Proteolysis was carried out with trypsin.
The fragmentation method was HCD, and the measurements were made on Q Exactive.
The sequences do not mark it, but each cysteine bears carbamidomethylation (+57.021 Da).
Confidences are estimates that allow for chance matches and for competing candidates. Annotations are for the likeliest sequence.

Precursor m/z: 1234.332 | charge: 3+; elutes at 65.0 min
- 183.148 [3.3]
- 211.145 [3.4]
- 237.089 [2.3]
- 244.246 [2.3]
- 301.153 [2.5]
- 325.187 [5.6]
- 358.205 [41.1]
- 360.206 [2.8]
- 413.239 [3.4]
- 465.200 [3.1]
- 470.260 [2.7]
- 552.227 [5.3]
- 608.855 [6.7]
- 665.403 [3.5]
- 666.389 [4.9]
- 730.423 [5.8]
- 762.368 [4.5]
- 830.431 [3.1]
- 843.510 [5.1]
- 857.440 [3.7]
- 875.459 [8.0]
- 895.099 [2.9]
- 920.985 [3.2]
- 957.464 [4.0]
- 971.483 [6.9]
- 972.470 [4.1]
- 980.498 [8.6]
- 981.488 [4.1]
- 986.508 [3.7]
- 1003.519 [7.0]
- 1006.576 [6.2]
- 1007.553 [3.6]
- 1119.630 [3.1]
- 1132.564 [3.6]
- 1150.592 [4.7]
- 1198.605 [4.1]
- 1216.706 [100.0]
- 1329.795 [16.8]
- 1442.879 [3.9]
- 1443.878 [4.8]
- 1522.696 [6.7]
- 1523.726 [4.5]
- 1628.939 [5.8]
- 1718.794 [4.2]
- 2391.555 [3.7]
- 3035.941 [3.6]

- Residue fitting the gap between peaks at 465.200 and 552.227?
  A difference of 87.027 is observed; it matches serine (S), residue mass 87.032.

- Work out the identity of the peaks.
  730.423 [y6], 843.510 [y7], 1006.576 [y8], 1119.630 [y9], 1216.706 [y10], 608.855 [y10 2+], 1329.795 [y11], 665.403 [y11 2+], 1442.879 [y12], 1628.939 [y14], 465.200 [b4], 552.227 [b5], 762.368 [b7], 875.459 [b8], 1003.519 [b9], 1150.592 [b10], 1522.696 [b13], 1718.794 [b15], 857.440 [b8-H2O], 1132.564 [b10-H2O], 183.148 [PI-CO internal], 211.145 [PI internal], 325.187 [PVQ internal], 413.239 [ILDA internal], 470.260 [QILD internal], 666.389 [PVQILD internal], 1443.878 [y12 13C]

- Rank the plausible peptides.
  TTDFSPILQFEQDPVQILDALLPLYLNSQILR (confident)

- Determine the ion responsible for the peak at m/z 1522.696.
  For m/z 1522.696, the assignment is b13: the first 13 residues (TTDFSPILQFEQD), charge 1+.

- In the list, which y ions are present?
  y6, y7, y8, y9, y10, y11, y12 and y14.

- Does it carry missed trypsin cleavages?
  The peptide contains none.